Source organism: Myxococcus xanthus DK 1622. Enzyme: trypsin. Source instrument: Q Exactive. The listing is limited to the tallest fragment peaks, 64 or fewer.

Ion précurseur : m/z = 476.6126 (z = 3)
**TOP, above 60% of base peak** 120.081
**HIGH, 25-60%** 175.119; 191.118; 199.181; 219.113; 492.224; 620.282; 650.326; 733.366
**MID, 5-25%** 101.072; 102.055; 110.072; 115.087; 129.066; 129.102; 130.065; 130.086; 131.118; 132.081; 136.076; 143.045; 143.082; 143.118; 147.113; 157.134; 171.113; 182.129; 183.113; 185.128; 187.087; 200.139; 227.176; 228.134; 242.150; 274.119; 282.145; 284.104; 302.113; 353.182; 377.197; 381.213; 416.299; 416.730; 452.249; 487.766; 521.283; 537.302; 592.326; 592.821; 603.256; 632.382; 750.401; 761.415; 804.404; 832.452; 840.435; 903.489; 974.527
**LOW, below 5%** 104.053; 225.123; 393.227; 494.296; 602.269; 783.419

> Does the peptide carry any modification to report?
Modifications to report: none.

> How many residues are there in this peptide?
The peptide has 13 residues.

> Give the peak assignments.
147.113 is y1 | 416.299 is y3 | 761.415 is y6 | 381.213 is y6++ | 832.452 is y7 | 416.730 is y7++ | 903.489 is y8 | 452.249 is y8++ | 974.527 is y9 | 487.766 is y9++ | 537.302 is y10++ | 227.176 is b2 | 129.102 is y1-H2O | 130.086 is y1-NH3 | 200.139 is y3-NH3++ | 592.326 is y11-H2O++ | 592.821 is y11-NH3++ | 199.181 is a2 | 242.150 is int VAA | 101.072 is immonium Q | 102.055 is immonium E

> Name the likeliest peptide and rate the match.
LLQVAAAESELRK - secure
Probably mixed in: FAIQDAMR/2 at m/z 476.24, with 175.119 is y1 | 219.113 is b2 | 377.197 is y3 | 492.224 is y4 | 620.282 is y5 | 733.366 is y6 | 804.404 is y7